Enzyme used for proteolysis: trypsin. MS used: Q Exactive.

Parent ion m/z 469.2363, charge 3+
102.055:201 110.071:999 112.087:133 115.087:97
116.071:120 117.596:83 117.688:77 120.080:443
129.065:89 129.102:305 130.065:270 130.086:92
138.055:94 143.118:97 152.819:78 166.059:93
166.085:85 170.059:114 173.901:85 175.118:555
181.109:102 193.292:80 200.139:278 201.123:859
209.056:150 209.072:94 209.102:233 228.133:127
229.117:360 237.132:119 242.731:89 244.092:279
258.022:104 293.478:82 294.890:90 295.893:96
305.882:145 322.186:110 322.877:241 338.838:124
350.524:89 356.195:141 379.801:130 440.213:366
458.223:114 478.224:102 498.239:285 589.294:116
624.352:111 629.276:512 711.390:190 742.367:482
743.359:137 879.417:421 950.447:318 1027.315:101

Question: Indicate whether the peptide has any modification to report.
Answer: None.

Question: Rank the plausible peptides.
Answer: VENIAHLMGHER (prob. 0.99)

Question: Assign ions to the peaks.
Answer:
* 175.118 = y1
* 498.239 = y4
* 629.276 = y5
* 742.367 = y6
* 879.417 = y7
* 440.213 = y7 2+
* 950.447 = y8
* 589.294 = y10 2+
* 229.117 = b2
* 201.123 = a2
* 181.109 = AH-CO internal
* 200.139 = NI-CO internal
* 209.102 = AH internal
* 228.133 = NI internal
* 244.092 = EN internal
* 322.186 = IAH internal
* 102.055 = Imm-E
* 110.071 = Imm-H
* 112.087 = Imm-R-NH3

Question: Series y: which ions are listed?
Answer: y1, y4, y5, y6, y7, y8 and y10.

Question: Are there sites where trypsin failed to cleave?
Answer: None.

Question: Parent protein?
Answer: UDP-glucuronate decarboxylase (Uxs, A0A0K2GFL2), residues 38 to 49.